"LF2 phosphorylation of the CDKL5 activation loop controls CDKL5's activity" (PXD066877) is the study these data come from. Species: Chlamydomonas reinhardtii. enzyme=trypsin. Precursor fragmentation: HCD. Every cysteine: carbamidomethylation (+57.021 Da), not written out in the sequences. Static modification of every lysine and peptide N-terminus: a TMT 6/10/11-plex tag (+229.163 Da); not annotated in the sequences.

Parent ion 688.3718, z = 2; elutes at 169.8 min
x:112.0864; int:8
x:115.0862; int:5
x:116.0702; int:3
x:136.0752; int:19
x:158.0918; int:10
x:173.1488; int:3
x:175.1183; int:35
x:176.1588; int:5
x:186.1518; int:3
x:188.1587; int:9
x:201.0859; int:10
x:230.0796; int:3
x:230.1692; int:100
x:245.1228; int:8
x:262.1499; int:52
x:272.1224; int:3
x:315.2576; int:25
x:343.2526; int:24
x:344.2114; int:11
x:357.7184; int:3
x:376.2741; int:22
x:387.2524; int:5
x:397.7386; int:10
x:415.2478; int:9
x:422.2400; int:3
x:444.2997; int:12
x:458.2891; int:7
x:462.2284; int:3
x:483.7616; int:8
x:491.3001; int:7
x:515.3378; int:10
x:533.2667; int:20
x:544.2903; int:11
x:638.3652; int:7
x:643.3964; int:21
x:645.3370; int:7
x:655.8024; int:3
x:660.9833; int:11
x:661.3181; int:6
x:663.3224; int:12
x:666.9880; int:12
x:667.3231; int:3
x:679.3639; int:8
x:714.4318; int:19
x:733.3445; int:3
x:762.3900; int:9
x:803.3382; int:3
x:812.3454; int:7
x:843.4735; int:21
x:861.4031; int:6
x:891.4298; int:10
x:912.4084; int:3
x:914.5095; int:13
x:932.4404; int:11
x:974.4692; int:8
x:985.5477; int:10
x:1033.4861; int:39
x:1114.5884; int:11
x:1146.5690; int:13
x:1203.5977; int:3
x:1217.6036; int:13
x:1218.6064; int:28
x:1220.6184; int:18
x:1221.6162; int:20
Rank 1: ITAQAEAAESR
How sure: 0.99
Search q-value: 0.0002
Protein match: Uncharacterized protein (CHLRE_03g143827v5, A0A2K3DV21)
Residues: 1001-1011
Stretches of unproven order: none
Matched peaks: 175.1183: y1, 262.1499: y2, 462.2284: y4, 533.2667: y5, 733.3445: y7, 861.4031: y8, 932.4404: y9, 1033.4861: y10, 343.2526: b1, 444.2997: b2, 515.3378: b3, 643.3964: b4, 714.4318: b5, 843.4735: b6, 914.5095: b7, 985.5477: b8, 1114.5884: b9, 158.0918: y1-NH3, 245.1228: y2-NH3, 315.2576: a1, 679.3639: parent-H2O 2+, 201.0859: int. AE, 272.1224: int. AEA, 112.0864: Imm-R-NH3, 230.1692: whole tag